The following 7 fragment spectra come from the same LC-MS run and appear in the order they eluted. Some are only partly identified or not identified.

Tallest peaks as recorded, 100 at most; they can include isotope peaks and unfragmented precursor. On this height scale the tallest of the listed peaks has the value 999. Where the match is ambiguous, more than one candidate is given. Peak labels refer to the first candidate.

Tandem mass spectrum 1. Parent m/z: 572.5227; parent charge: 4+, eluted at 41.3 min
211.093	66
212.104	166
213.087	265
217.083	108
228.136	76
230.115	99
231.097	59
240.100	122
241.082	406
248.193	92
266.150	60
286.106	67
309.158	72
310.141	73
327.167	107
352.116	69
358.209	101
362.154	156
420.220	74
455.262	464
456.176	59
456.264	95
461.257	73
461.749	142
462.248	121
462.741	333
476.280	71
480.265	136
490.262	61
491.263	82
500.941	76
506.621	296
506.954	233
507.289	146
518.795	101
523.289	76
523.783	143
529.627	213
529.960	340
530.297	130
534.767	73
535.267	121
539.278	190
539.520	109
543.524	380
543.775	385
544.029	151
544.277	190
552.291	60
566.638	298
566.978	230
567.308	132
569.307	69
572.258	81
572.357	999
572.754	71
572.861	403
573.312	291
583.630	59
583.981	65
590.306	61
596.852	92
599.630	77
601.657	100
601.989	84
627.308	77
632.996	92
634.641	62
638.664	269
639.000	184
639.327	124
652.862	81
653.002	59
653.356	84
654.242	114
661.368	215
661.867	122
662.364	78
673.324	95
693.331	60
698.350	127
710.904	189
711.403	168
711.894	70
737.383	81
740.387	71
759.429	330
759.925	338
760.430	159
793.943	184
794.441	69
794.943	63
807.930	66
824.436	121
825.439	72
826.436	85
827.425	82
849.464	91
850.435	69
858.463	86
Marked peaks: y3 +PNK (358.209), y4 +P (455.262), y4++ (228.136), y5 +N (569.307), y6 +E (698.350), y7 +K (826.436), y9++ +PL (518.795), y10++ +R (596.852), y11++ +E (661.368), y12++ +V (710.904), y13++ +P (759.429), y13+++ (506.621), y8-H2O++ (461.257), y11-NH3++ (652.862), y14-H3PO4++ (793.943), y15-H3PO4++ (858.463), b2-H2O (240.100), b2-NH3 (241.082), b4-H2O (456.176), a2 (230.115), internal NPP (309.158), y4 13C (456.264), y13+++ 13C (506.954), y13+++ 13C2 (507.289), y11++ 13C (661.867), y11++ 13C2 (662.364), y12++ 13C (711.403), y13++ 13C (759.925), y13++ 13C2 (760.430), y14-H3PO4++ 13C (794.441), y14-H3PO4++ 13C2 (794.943)
Ranking:
1) QEESES[Phospho]PVERPLKENPPNK (prob. 0.98)

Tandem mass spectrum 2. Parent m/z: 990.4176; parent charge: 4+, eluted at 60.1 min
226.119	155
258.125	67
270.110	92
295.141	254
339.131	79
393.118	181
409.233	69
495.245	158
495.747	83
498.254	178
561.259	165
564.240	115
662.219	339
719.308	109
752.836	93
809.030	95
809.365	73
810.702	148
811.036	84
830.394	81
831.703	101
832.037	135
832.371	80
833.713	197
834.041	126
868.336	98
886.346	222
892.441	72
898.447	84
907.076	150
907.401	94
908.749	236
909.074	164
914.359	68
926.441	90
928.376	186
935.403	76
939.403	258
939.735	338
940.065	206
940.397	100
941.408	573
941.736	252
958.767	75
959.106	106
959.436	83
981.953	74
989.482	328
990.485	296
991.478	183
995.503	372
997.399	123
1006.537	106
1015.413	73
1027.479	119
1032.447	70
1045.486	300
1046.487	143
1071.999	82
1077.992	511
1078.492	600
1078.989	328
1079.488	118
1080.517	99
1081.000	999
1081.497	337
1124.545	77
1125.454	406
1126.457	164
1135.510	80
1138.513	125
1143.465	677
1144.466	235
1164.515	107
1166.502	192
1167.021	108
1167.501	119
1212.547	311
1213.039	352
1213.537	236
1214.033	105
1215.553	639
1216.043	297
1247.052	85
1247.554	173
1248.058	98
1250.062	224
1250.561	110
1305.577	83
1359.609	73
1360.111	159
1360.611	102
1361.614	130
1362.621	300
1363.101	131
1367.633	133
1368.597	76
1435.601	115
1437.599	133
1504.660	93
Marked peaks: y3 +PHR (409.233), y7 (892.441), y8++ +P (495.245), y10 +EE (1247.554), y12 +GG (1361.614), y19++ (1077.992), y20++ +D (1135.510), y22++ +PG (1212.547), y25+++ +PQS[Phospho] (939.403), b2 +WA (258.125), b8 (928.376), b9 +S (1015.413), b10 +Q (1143.465), b12 +PQ (1368.597), y23-H3PO4++ (1247.052), y25-H3PO4++ (1359.609), b5-H3PO4 (561.259), b8-H3PO4 (830.394), b9-H2O (997.399), b10-H3PO4 (1045.486), b10-H2O (1125.454), b13-H3PO4 (1437.599), b13-H3PO4++ (719.308), internal PGD (270.110), internal PQS[Phospho] (393.118), internal PQS[Phospho]PGD (662.219), y8++ 13C (495.747), y25+++ 13C (939.735), y25+++ 13C2 (940.065), y25+++ 13C3 (940.397), b10-H3PO4 13C (1046.487), y19++ 13C (1078.492), y19++ 13C2 (1078.989), y19++ 13C3 (1079.488), b10-H2O 13C (1126.457), b10 13C (1144.466), y22++ 13C (1213.039), y22++ 13C2 (1213.537), y22++ 13C3 (1214.033), y25-H3PO4++ 13C (1360.111), y25-H3PO4++ 13C2 (1360.611)
Ranking:
1) WAPHS[Phospho]PTASQPQS[Phospho]PGDPTSLEEHGGEEPPEEQPHR (prob. 0.95)

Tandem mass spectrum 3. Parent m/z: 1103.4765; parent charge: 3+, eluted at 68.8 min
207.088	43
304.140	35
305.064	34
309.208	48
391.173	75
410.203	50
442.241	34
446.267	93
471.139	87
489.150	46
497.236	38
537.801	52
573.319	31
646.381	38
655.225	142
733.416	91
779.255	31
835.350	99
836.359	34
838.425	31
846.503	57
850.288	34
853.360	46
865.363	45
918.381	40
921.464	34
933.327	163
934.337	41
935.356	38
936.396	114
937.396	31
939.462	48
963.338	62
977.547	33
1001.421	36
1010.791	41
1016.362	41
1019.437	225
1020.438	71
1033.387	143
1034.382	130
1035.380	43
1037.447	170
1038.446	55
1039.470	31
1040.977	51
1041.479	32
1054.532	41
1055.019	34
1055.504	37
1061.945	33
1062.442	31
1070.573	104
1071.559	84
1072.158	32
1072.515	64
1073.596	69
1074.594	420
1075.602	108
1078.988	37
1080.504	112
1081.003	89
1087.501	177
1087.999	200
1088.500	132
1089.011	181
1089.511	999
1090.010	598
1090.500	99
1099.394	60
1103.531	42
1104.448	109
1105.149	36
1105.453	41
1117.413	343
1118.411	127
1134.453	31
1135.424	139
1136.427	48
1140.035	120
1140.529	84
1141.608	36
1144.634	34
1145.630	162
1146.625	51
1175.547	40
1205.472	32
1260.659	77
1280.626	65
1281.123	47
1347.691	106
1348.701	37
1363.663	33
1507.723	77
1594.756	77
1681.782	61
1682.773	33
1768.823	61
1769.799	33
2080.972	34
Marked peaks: y4 (442.241), y10 (1070.573), y11 +A (1141.608), y21++ (1087.501), b4 (489.150), b8 (963.338), b10 +AT (1135.424), y21-NH3++ (1078.988), b3-H2O (304.140), b4-H3PO4 (391.173), b4-H2O (471.139), b6-H3PO4 (655.225), b8-H3PO4 (865.363), b9-H3PO4 (936.396), b9-H2O (1016.362), b10-H3PO4 (1037.447), b10-H2O (1117.413), internal PPSQ (410.203), internal PPSQS (497.236), b9-H3PO4 13C (937.396), b10-H3PO4 13C (1038.446), y21++ 13C (1087.999), y21++ 13C2 (1088.500), y21++ 13C3 (1089.011), b10-H2O 13C (1118.411), b10 13C (1136.427)
Ranking:
1) SPHS[Phospho]PS[Phospho]PIATPPSQSSSC[Carbamidomethyl]SDAPMLSTVHSAK (prob. 0.70)
2) S[Phospho]PHSPS[Phospho]PIATPPSQSSSC[Carbamidomethyl]SDAPMLSTVHSAK (prob. 0.20)

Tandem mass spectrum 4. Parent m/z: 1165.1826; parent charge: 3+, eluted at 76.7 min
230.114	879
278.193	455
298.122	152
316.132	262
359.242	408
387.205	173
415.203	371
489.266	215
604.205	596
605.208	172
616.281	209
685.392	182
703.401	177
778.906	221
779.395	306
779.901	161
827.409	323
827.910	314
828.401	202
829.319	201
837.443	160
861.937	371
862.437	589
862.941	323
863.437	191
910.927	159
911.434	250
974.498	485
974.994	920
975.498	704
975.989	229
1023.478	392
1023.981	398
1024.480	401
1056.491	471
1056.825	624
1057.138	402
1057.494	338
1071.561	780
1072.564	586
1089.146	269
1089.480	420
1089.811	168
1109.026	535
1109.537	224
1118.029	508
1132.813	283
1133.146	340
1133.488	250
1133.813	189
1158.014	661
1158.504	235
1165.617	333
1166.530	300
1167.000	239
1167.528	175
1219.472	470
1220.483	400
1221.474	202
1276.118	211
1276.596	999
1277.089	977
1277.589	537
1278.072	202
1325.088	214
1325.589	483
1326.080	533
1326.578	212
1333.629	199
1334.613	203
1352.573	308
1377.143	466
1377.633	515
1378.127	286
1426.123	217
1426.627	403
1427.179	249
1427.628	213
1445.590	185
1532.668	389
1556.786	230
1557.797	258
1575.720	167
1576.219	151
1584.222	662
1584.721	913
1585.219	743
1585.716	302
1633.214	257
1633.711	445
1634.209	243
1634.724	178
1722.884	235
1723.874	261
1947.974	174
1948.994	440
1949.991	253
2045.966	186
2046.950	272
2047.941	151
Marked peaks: y3 +AIR (359.242), y7 (837.443), y8 +H (974.498), y9 +P (1071.561), y13 (1556.786), y13++ (778.906), y15++ +PS[Phospho] (910.927), y17 +PQ (2045.966), y17++ (1023.478), y23++ (1325.088), y28++ (1584.222), b2 +TQ (230.114), y15-H3PO4 (1722.884), y15-H3PO4++ (861.937), y17-H3PO4 (1947.974), y23-H3PO4++ (1276.118), b26-NH3++ (1445.590), internal PSM-H2O (298.122), internal PSM (316.132), internal PSMV (415.203), internal PGSC[Carbamidomethyl]SD (604.205), internal PSMVSN (616.281), internal PGSC[Carbamidomethyl]SD 13C (605.208), y15-H3PO4++ 13C (862.437), y15-H3PO4++ 13C2 (862.941), y15-H3PO4++ 13C3 (863.437), y15++ 13C (911.434), y17++ 13C (1023.981), y17++ 13C2 (1024.480), y9 13C (1072.564), y23++ 13C (1325.589), y23++ 13C2 (1326.080), y23++ 13C3 (1326.578), y13 13C (1557.797), y28++ 13C (1584.721), y28++ 13C2 (1585.219), y28++ 13C3 (1585.716), y15-H3PO4 13C (1723.874)
Ranking:
1) TQPSMVSNPGSC[Carbamidomethyl]SDPQPS[Phospho]PEMKPHSYLDAIR (prob. 0.90)

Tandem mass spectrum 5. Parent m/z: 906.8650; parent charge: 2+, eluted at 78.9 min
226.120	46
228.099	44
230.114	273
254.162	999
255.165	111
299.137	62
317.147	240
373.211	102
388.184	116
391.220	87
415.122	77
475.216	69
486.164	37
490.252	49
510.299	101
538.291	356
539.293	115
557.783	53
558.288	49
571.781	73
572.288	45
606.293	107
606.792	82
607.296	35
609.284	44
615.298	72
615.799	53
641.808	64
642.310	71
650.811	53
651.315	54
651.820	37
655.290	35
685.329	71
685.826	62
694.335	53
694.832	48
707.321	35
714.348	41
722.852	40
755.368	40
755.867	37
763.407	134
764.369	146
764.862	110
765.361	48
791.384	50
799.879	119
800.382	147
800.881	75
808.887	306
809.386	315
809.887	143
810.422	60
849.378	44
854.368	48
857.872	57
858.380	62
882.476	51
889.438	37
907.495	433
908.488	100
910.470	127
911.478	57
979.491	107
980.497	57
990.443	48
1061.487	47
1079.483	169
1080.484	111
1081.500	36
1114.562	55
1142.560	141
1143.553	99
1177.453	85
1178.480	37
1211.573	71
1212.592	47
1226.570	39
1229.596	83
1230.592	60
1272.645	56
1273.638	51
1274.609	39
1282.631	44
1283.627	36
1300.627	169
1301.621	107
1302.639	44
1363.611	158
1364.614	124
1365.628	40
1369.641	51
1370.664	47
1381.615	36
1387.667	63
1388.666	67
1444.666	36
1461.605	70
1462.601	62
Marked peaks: y4 (415.122), y5 +A (486.164), b2 +RP (254.162), b3 +H (391.220), b4 +F (538.291), b6 +PQ (763.407), b7 +F (910.470), y3-H3PO4 (230.114), y4-H3PO4 (317.147), y5-H3PO4 (388.184), y6-H3PO4 (475.216), y11-H3PO4 (1177.453), y13-H3PO4 (1461.605), b3-H2O (373.211), b8-H3PO4 (979.491), b8-H3PO4++ (490.252), b9-H3PO4 (1142.560), b9-H3PO4++ (571.781), b10-H3PO4 (1229.596), b10-H3PO4++ (615.298), b10-H2O++ (655.290), b11-H3PO4 (1300.627), b11-H3PO4++ (650.811), b12-H3PO4 (1387.667), b12-H3PO4++ (694.335), b13-H3PO4 (1444.666), b13-H3PO4++ (722.852), a4 (510.299), a7 (882.476), p-H3PO4++ (857.872), internal PQ (226.120), internal PHFPQ (607.296), b2 13C (255.165), b4 13C (539.293), b9-H3PO4++ 13C (572.288), b10-H3PO4++ 13C (615.799), b11-H3PO4++ 13C (651.315), b11-H3PO4++ 13C2 (651.820), b12-H3PO4++ 13C (694.832), p-H3PO4++ 13C (858.380), b7 13C (911.478), b8-H3PO4 13C (980.497), b10-H3PO4 13C (1230.592), b11-H3PO4 13C (1301.621), b12-H3PO4 13C (1388.666), y13-H3PO4 13C (1462.601)
Ranking:
1) RPHFPQFS[Phospho]YSASGT[Phospho]A (prob. 0.98)

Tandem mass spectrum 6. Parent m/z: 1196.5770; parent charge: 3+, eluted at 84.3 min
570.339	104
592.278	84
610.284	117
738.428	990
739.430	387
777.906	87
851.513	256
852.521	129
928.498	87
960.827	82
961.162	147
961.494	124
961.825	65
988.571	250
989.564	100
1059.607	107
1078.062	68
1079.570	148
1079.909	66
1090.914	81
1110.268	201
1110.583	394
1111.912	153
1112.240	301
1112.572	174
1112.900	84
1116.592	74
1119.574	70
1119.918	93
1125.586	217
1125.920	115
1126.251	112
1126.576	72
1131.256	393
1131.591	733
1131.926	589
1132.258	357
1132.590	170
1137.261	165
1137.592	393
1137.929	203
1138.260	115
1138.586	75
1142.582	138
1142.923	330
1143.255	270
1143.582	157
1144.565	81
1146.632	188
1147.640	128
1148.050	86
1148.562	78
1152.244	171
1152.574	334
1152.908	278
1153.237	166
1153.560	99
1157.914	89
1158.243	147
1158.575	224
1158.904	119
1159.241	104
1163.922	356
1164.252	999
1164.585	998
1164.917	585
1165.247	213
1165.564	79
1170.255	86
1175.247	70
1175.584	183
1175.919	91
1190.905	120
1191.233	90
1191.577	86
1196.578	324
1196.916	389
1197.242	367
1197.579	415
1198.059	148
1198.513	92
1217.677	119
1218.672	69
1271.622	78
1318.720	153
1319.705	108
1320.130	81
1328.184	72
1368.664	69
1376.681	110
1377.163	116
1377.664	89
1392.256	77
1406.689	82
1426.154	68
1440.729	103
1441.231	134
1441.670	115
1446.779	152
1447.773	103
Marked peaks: y6 (570.339), y8 +PA (738.428), y9 +L (851.513), y10 +H (988.571), y11 +A (1059.607), y12 +S (1146.632), y13 +A (1217.677), y14 +T (1318.720), y15 +Q (1446.779), y27++ (1440.729), y19-H2O++ (928.498), y23-H3PO4++ (1144.565), b6-H3PO4 (610.284), b11-H3PO4 (1271.622), b24-H3PO4++ (1320.130), b25-H3PO4++ (1376.681), p-H3PO4+++ (1163.922), p-CH4SO+++ (1175.247), p+++ (1196.578), y8 13C (739.430), y9 13C (852.521), y12 13C (1147.640), p-H3PO4+++ 13C (1164.252), p-H3PO4+++ 13C2 (1164.585), p-H3PO4+++ 13C3 (1164.917), p-CH4SO+++ 13C (1175.584), p-CH4SO+++ 13C2 (1175.919), p+++ 13C (1196.916), p+++ 13C2 (1197.242), p+++ 13C3 (1197.579), y13 13C (1218.672), y27++ 13C (1441.231), y15 13C (1447.773)
Ranking:
1) S[Phospho]SPQLDPLRKS[Phospho]PTM[Oxidation]EQAVQTASAHLPAPAAVGR (prob. 0.55)
2) SS[Phospho]PQLDPLRKS[Phospho]PTM[Oxidation]EQAVQTASAHLPAPAAVGR (prob. 0.30)
3) another sequence or form (prob. 0.15)

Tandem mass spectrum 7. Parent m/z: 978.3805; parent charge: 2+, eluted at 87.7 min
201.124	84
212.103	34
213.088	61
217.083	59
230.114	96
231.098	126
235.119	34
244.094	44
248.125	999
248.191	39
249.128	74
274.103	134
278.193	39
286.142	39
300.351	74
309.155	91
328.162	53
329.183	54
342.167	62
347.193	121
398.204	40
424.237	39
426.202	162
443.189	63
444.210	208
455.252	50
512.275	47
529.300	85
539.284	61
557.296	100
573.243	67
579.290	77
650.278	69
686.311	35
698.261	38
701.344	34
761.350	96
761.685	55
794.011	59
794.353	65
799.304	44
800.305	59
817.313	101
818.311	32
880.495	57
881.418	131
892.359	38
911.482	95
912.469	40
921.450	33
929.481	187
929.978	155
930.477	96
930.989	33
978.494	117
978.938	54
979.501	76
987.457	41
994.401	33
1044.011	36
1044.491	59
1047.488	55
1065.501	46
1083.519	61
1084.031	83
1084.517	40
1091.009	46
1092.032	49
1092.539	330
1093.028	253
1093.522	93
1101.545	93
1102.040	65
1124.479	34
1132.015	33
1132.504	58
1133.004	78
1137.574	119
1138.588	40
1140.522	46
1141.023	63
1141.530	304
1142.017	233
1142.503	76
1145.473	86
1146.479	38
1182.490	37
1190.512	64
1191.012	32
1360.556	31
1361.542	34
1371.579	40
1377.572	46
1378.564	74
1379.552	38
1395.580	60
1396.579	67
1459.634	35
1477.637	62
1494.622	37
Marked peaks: y2 +TQ (248.125), y3 +V (347.193), b2 +SE (217.083), y2-H2O (230.114), y2-NH3 (231.098), y3-H2O (329.183), b9-H3PO4 (817.313), internal NNV (328.162), y2 13C (249.128), b9-H3PO4 13C (818.311)
Ranking:
1) SENGMT[Phospho]GSASS[Phospho]LNNVVTQ (prob. 0.25)
2) SENGMTGS[Phospho]ASS[Phospho]LNNVVTQ (prob. 0.25)
3) SENGMT[Phospho]GSAS[Phospho]SLNNVVTQ (prob. 0.15)
4) SENGMTGS[Phospho]AS[Phospho]SLNNVVTQ (prob. 0.15)
5) another sequence or form (prob. 0.20)

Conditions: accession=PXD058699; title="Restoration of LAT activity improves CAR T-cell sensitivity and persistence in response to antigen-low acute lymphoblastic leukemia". The sample was sourced from Homo sapiens. The study asks why CD22BBz CAR T-cells respond poorly to antigen-low leukemia, using SILAC phosphoproteomics. CD22BBz CAR Jurkat cells were co-incubated for 15 minutes with NALM6 cells expressing wild-type or low CD22. Heavy and light CAR-Jurkat cells were mixed per replicate, with label-flip in two of four replicates. Recorded for this sample: strain: Jurkat (CD22BBz CAR clone) co-incubated with NALM6; material: cells; time: 15 min co-incubation; extract: phosphopeptides (TiO2 and Fe-NTA enrichment); fraction: high pH fraction 11. The digest was prepared with trypsin. The peptide ions were fragmented by HCD; the mass spectrometer was Q Exactive HF-X.